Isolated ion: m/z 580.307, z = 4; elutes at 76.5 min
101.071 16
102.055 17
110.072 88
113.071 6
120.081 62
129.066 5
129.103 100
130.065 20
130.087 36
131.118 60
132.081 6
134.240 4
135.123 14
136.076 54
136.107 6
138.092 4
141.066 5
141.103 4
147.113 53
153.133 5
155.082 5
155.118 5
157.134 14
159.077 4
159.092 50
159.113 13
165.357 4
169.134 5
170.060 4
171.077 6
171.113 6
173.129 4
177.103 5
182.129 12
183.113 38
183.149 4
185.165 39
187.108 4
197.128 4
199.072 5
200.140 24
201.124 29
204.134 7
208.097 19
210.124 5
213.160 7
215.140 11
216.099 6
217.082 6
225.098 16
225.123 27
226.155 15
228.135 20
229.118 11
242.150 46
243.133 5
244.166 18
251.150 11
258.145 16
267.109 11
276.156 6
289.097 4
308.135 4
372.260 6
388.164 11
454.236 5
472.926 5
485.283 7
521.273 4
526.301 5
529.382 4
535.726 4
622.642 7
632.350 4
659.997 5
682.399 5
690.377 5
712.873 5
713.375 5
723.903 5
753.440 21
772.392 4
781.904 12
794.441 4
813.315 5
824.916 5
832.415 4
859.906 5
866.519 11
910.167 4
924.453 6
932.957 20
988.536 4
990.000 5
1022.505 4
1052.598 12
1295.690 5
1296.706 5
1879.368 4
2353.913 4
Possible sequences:
  LQVLDTSHEGWWLARHLEK	99%
Modifications: none
Elemental formula: C106H160N30O29
Explained intensity: 44%
Observed mass: 2317.199 Da
Peak identities: {"y1": 147.113, "y2": 276.156, "y4": 526.301, "y5": 682.399, "y5+++": 228.135, "y6": 753.440, "y7": 866.519, "y8": 1052.598, "y10": 1295.690, "y11++": 712.873, "y12+++": 521.273, "y13++": 824.916, "y15++": 932.957, "y16+++": 659.997, "b2": 242.150, "y1-H2O": 129.103, "y1-NH3": 130.087, "y2-H2O": 258.145, "y12-H2O++": 772.392, "y15-NH3++": 924.453, "b2-NH3": 225.123, "immonium Q": 101.071, "immonium E": 102.055, "immonium H": 110.072, "immonium W": 159.092, "y11++ iso1": 713.375}

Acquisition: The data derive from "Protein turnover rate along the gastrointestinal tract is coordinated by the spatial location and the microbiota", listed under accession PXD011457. The sample was sourced from Mus musculus. Sample details: fraction: SAX fraction pH 3. Proteins were proteolysed with trypsin. How were the ions fragmented? By HCD.